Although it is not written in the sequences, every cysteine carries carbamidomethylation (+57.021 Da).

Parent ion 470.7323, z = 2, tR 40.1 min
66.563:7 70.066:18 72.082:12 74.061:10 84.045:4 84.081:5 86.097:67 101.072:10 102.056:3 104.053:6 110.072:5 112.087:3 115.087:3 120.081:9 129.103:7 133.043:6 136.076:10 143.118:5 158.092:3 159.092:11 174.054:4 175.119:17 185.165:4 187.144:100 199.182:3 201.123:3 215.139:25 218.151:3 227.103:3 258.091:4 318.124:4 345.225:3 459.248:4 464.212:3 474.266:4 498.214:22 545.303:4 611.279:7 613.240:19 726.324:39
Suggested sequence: TLLDYCR
Match confidence: confident
Modified residues: only the fixed ones; Precursor error: +1.7 ppm; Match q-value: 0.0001; From protein: Regulatory protein, IclR (Pden_3248, A1B735); Residues: 242-248; Observed mass: 939.450 Da
Labelled peaks:
187.144 → a2+
86.097 → L/I immonium
726.324 → y5+
215.139 → b2+
498.214 → y3+
613.240 → y4+
175.119 → y1+
136.076 → Y immonium
74.061 → a1+
133.043 → C(cam) immonium
318.124 → y2-NH3+
112.087 → R-NH3 immonium
158.092 → y1-NH3+

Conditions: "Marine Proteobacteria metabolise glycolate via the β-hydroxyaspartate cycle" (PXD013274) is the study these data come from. Material from Paracoccus denitrificans PD1222 was analysed. Proteins were subjected to digestion with trypsin. The data come from Q Exactive.